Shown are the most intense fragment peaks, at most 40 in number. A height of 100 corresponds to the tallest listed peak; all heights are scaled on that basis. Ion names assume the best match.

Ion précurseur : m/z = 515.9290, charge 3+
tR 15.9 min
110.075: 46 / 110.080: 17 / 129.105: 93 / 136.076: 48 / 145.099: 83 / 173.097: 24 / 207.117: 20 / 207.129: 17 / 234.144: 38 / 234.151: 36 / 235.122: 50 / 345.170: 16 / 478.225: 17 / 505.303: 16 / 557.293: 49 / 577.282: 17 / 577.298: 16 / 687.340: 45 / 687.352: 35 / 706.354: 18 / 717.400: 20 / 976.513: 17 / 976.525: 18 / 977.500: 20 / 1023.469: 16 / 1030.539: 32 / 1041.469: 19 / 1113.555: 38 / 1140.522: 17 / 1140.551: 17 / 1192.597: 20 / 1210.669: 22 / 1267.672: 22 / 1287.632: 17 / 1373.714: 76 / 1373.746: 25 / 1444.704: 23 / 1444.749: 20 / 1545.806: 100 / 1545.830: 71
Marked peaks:
110.075	imm(H)
136.076	imm(Y)
145.099	a2
173.097	b2
234.144	y2
478.225	internal PHGW
505.303	y5
557.293	y10 2+
577.298	internal PHGWV
687.352	y12 2+
976.513	y9
977.500	y9 M+1
1023.469	b9-H2O
1041.469	b9
1113.555	y10
1192.597	y11-H2O
1210.669	y11
1373.714	y12
1444.704	y13
Candidate peptides:
#1 TAYPHGWVETAVKS (99%)
Calculated monoisotopic mass: 1544.7623 Da; Mass error: +1.8 ppm; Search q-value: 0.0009; Protein's organism: Homo sapiens; Order not fixed by the main ion series: G6-E9, T10-V12, K13-S14

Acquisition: The sample is from Homo sapiens. Experimental condition: run type: fraction series; strain: IHW09100; material: HLA-homozygous B lymphoblastoid cells; medium: RPMI with 15% fetal bovine serum and sodium pyruvate; extract: HLA-DQ-bound peptides (SPVL3 antibody affinity eluate); fraction: RP-HPLC fraction 19. Was there a digestion step? No, the peptides were measured without protease treatment. Spectra were acquired on TripleTOF 5600.